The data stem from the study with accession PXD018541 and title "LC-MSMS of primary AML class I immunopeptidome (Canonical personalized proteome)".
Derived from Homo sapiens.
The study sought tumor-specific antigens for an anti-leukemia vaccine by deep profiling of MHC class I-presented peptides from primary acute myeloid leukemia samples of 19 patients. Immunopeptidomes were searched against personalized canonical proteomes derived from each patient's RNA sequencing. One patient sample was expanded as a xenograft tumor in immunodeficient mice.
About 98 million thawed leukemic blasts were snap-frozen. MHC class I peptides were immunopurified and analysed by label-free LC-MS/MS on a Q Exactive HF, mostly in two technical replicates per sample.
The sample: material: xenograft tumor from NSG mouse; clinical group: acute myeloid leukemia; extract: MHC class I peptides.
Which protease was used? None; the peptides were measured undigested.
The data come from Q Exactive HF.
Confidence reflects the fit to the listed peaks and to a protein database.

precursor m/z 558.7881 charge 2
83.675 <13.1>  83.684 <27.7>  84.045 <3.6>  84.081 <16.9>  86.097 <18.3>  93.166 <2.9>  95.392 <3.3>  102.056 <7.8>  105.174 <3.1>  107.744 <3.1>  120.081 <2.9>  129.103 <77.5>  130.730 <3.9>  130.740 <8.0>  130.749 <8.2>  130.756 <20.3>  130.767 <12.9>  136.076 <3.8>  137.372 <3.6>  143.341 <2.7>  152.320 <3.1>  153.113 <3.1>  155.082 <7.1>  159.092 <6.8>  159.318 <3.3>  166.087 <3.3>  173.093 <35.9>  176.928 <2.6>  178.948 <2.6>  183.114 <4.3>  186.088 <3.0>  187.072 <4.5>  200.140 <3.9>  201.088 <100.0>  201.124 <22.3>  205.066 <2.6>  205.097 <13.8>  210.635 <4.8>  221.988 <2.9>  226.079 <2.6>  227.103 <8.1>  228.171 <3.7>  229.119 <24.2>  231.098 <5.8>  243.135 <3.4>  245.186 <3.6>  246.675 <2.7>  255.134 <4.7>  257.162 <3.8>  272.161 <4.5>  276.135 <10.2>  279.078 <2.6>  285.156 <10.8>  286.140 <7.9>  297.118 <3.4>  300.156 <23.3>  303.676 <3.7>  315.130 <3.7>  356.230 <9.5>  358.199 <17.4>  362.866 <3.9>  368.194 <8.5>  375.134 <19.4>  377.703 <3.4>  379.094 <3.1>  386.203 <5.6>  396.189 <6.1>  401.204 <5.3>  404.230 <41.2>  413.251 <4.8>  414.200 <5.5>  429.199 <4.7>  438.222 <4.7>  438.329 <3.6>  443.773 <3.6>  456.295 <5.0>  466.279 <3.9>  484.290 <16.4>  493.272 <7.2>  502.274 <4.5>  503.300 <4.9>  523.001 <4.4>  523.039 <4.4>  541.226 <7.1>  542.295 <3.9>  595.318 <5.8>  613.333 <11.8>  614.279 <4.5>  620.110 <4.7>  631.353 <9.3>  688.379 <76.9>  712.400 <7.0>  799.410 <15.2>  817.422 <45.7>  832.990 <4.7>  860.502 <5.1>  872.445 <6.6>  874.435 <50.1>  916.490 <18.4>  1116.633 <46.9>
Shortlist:
1. AEVEGAGVKAW - 99%
PTMs: none
Chemical formula: C50H77N13O16
Bond coverage: 8 of 10
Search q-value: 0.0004
Taxon: Homo sapiens
Stretches of unproven order: A1-E2, A6-G7
Annotation:
mz,ion
84.045,imm. E-H2O
84.081,imm. K-NH3
102.056,imm. E
159.092,imm. W
173.093,a2
186.088,internal-GAG
201.088,b2
205.097,y1
272.161,a3
276.135,y2
285.156,internal-GAGV
286.140,internal-VEG
300.156,b3
315.130,internal-EGAG
356.230,internal-AGVK
401.204,a4
404.230,y3
429.199,b4
503.300,y4
614.279,b7
631.353,y6
688.379,y7
799.410,y8-H2O
817.422,y8
916.490,y9